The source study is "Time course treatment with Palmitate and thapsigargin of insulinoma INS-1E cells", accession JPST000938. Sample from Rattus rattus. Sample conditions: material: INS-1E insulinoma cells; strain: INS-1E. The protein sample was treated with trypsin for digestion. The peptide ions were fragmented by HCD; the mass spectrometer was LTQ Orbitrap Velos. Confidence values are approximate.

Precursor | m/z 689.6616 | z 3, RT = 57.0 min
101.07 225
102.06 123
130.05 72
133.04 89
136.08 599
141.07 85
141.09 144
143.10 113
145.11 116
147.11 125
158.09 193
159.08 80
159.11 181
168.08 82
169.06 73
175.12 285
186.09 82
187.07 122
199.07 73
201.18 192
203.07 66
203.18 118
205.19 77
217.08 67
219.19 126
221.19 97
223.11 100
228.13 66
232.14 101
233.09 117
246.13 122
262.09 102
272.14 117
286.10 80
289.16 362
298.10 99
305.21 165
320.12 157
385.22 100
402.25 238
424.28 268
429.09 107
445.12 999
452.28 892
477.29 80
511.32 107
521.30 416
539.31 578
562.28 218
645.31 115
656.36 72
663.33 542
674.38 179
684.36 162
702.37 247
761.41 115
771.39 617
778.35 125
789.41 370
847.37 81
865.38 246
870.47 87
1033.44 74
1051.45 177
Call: (itraq8)-FSYSVQGESDTC(cam)LGGR [almost certain, 99%]
Modifications: an iTRAQ 8-plex tag on the N-terminus and carbamidomethylation on C12 | Share of listed intensity explained: 72% | Bonds covered: 13 of 15 | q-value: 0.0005 | Order not shown by the fragments: V5-Q6, G7-E8
Assignments:
- 452.28: b1
- 771.39: b4-18
- 136.08: immonium Y
- 539.31: b2
- 663.33: y6
- 521.30: b2-18
- 789.41: b4
- 289.16: y3
- 175.12: y1
- 424.28: a1
- 702.37: b3
- 865.38: y8
- 402.25: y4
- 101.07: immonium Q
- 562.28: y5
- 158.09: y1-17
- 674.38: a3
- 1051.45: y10
- 305.21: whole tag
- 684.36: b3-18
- 778.35: y7
- 102.06: immonium E
- 187.07: int. GE
- 272.14: y3-17
- 645.31: y6-18
- 761.41: a4
- 511.32: a2
- 262.09: int. TC(cam)
- 232.14: y2
- 385.22: y4-17
- 133.04: immonium C(cam)
- 870.47: b5-18
- 186.09: int. QG
- 847.37: y8-18
- 159.08: int. GE-28
- 1033.44: y10-18
- 199.07: int. ES-18
- 169.06: int. GE-18
- 217.08: int. ES
- 228.13: int. VQ
- 203.07: int. SD